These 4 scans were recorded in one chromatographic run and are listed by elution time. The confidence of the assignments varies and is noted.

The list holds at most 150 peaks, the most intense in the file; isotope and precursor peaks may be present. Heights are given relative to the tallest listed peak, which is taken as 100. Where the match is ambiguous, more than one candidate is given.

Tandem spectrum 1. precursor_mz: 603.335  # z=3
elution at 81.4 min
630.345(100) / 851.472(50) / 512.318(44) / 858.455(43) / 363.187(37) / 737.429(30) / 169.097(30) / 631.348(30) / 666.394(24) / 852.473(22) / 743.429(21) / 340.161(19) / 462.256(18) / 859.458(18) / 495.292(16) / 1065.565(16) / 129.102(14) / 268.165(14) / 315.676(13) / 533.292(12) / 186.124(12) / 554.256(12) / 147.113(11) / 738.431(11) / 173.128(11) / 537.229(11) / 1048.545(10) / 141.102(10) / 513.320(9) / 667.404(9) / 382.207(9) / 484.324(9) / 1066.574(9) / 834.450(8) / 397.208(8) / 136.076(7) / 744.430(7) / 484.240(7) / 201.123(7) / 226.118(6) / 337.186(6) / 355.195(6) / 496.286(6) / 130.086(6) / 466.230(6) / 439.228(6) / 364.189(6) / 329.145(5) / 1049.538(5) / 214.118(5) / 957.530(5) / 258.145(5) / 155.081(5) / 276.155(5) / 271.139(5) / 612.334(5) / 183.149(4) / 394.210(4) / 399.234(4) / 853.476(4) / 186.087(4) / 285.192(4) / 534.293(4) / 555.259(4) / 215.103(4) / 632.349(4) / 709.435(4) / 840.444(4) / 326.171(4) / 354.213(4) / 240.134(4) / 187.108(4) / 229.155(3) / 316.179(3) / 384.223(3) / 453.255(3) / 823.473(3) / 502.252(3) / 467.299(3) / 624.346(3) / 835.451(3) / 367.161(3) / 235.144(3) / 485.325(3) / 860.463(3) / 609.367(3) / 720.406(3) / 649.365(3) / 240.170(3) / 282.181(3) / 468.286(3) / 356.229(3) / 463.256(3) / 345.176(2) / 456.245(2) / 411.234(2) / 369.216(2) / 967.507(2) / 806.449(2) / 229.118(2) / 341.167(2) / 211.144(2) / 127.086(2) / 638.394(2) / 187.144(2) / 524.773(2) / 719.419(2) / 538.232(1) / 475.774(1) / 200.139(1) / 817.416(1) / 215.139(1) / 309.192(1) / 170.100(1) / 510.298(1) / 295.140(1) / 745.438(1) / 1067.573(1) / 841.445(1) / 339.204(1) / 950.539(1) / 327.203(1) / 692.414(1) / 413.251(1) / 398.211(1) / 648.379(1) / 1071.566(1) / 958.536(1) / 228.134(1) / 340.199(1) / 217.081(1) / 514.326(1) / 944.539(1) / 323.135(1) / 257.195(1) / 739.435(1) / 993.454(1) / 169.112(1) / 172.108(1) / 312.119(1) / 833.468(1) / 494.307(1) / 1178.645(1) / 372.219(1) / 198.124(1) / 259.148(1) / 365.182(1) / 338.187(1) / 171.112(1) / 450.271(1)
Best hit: KGVNLPGANVDLPAVSEK (secure, 99%)
Calculated monoisotopic mass: 1806.9840 Da
Fragment ions:
mz,ion
127.086,PG-CO internal
129.102,y1-H2O+
130.086,y1-NH3+
147.113,y1+
155.081,PG internal
169.097,b2-NH3+
170.100,b2-NH3+ M+1
171.112,AV internal
183.149,LP-CO internal
186.087,AN internal
186.124,b2+
187.108,VS internal
200.139,NL-CO internal
201.123,DL-CO internal
211.144,LP internal
214.118,VN internal
215.103,VD internal
217.081,SE internal
226.118,PGA internal
228.134,NL internal
229.118,DL internal
257.195,a3+
258.145,y2-H2O+
259.148,y2-H2O+ M+1
268.165,b3-NH3+
271.139,GVN internal
276.155,y2+
282.181,LPA internal
285.192,b3+
315.676,y6++
316.179,y6++ M+1
326.171,DLP internal
327.203,VNL internal
329.145,NVD internal
339.204,LPGA internal
340.161,PGAN internal
341.167,PGAN internal M+1
345.176,y3-H2O+
355.195,PAVS internal
363.187,y3+
364.189,y3+ M+1
369.216,b8++
372.219,y7++
382.207,b4-NH3+
384.223,GVNL internal
397.208,DLPA internal
398.211,DLPA internal M+1
399.234,b4+
439.228,PGANV internal
462.256,y4+
463.256,y4+ M+1
475.774,b10++
484.240,PAVSE internal
484.324,a5+
485.325,a5+ M+1
494.307,b5-H2O+
495.292,b5-NH3+
512.318,b5+
513.320,b5+ M+1
514.326,b5+ M+2
524.773,b11-NH3++
533.292,y5+
534.293,y5+ M+1
554.256,PGANVD internal
555.259,PGANVD internal M+1
609.367,b6+
612.334,y6-H2O+
630.345,y6+
631.348,y6+ M+1
632.349,y6+ M+2
638.394,a7+
648.379,b7-H2O+
649.365,b7-NH3+
666.394,b7+
709.435,a8+
719.419,b8-H2O+
720.406,b8-NH3+
737.429,b8+
738.431,b8+ M+1
739.435,b8+ M+2
743.429,y7+
744.430,y7+ M+1
745.438,y7+ M+2
823.473,a9+
833.468,b9-H2O+
834.450,b9-NH3+
835.451,b9-NH3+ M+1
840.444,y17++
851.472,b9+
852.473,b9+ M+1
853.476,b9+ M+2
858.455,y8+
859.458,y8+ M+1
860.463,y8+ M+2
950.539,b10+
957.530,y9+
958.536,y9+ M+1
1048.545,b11-NH3+
1065.565,b11+
1066.574,b11+ M+1
1067.573,b11+ M+2
1071.566,y10+
1178.645,b12+

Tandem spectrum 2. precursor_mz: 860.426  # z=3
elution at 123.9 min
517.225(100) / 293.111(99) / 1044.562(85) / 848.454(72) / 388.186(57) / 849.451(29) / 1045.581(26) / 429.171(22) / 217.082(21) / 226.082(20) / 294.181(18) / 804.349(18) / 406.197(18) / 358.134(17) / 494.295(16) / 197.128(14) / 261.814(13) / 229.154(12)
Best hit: NQDAFDIIITDSSDPVGPAESLFK (probable, 90%)
Calculated monoisotopic mass: 2578.2439 Da
Fragment ions:
mz,ion
197.128,PV internal
217.082,TD internal
226.082,b2-NH3+
294.181,y2+
358.134,b3+
429.171,b4+
494.295,y4+
804.349,b7+
848.454,y8+
849.451,y8+ M+1
1044.562,y10+

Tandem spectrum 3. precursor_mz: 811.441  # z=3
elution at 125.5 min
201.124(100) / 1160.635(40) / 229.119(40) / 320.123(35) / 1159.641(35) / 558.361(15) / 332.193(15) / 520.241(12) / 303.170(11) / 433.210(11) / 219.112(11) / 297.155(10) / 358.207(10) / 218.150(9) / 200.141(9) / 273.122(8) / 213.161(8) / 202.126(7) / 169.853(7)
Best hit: DLDGFLVGGASLKPEFIDIINAK (uncertain, 60%); or other (uncertain, 40%)
Fragment ions:
mz,ion
200.141,y2-H2O+
201.124,a2+
202.126,a2+ M+1
213.161,LV internal
218.150,y2+
229.119,b2+
273.122,GGAS internal
320.123,DGF internal
332.193,y3+
433.210,LDGF internal
558.361,y5+
1159.641,y10+
1160.635,y10+ M+1

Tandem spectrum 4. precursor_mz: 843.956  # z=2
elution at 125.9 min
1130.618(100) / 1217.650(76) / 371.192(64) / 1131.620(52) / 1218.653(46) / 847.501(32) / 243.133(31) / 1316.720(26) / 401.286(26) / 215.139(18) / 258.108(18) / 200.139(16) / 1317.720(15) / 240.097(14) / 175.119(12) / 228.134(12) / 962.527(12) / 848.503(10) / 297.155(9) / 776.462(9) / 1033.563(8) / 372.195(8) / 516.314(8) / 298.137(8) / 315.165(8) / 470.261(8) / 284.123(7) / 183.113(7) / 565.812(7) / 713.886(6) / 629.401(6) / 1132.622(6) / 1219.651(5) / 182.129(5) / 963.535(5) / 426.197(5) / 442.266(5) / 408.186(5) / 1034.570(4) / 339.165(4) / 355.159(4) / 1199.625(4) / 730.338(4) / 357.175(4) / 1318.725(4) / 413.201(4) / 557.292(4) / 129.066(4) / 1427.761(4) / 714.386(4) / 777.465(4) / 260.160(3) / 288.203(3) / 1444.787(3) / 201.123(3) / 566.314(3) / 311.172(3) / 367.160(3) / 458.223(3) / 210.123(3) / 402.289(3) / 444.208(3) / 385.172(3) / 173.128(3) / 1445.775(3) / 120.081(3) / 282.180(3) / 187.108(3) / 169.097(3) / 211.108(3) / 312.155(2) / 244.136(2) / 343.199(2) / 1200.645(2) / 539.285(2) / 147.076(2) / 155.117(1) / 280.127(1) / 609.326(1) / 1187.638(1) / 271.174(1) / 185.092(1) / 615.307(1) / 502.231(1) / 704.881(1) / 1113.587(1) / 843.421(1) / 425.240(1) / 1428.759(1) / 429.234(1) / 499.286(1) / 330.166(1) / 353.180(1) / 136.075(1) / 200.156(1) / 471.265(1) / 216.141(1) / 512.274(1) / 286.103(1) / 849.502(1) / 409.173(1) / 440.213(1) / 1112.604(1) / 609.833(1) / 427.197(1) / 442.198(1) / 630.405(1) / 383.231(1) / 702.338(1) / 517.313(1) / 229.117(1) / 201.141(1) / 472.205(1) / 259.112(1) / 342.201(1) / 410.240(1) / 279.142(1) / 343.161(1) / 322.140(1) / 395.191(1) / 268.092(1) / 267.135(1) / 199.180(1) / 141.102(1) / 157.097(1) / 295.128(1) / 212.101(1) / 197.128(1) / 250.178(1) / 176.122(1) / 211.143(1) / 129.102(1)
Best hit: IEQVSPADAFLDLIR (secure, 99%)
Calculated monoisotopic mass: 1685.8988 Da
Fragment ions:
mz,ion
120.081,Imm-F
141.102,PA-CO internal
157.097,SP-CO internal
169.097,PA internal
175.119,y1+
176.122,y1+ M+1
185.092,SP internal
187.108,VS internal
200.139,QV-CO internal
201.123,LD-CO internal
201.141,QV-CO internal M+1
215.139,a2+
216.141,a2+ M+1
228.134,QV internal
229.117,LD internal
240.097,EQ-H2O internal
243.133,b2+
244.136,b2+ M+1
258.108,EQ internal
259.112,EQ internal M+1
271.174,y2-NH3+
284.123,PAD internal
288.203,y2+
297.155,QVS-H2O internal
315.165,QVS internal
339.165,EQV-H2O internal
342.201,LDL internal
343.199,a3+
353.180,b3-H2O+
355.159,PADA internal
357.175,EQV internal
371.192,b3+
372.195,b3+ M+1
401.286,y3+
402.289,y3+ M+1
442.266,a4+
444.208,EQVS internal
470.261,b4+
471.265,b4+ M+1
499.286,y4-NH3+
502.231,PADAF internal
516.314,y4+
517.313,y4+ M+1
539.285,b5-H2O+
557.292,b5+
565.812,y10++
566.314,y10++ M+1
609.326,y11++
609.833,y11++ M+1
629.401,y5+
630.405,y5+ M+1
713.886,y13-H2O++
714.386,y13-H2O++ M+1
776.462,y6+
777.465,y6+ M+1
847.501,y7+
848.503,y7+ M+1
849.502,y7+ M+2
962.527,y8+
963.535,y8+ M+1
1033.563,y9+
1034.570,y9+ M+1
1112.604,y10-H2O+
1113.587,y10-NH3+
1130.618,y10+
1131.620,y10+ M+1
1132.622,y10+ M+2
1217.650,y11+
1218.653,y11+ M+1
1219.651,y11+ M+2
1316.720,y12+
1317.720,y12+ M+1
1318.725,y12+ M+2
1427.761,y13-NH3+
1428.759,y13-NH3+ M+1
1444.787,y13+

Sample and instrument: The sample was obtained from Danio rerio. Proteomics of 6 day old zebrafish larvae comparing a stable C9orf72 knockdown line (C9-miR, synthetic miRNA) with wild-type siblings. The study asks how reduced C9orf72 function alters the larval proteome in an ALS/FTD model. The sample: material: whole larvae; time: 6 days post fertilization. Protease used: trypsin. The spectra were recorded on Q Exactive.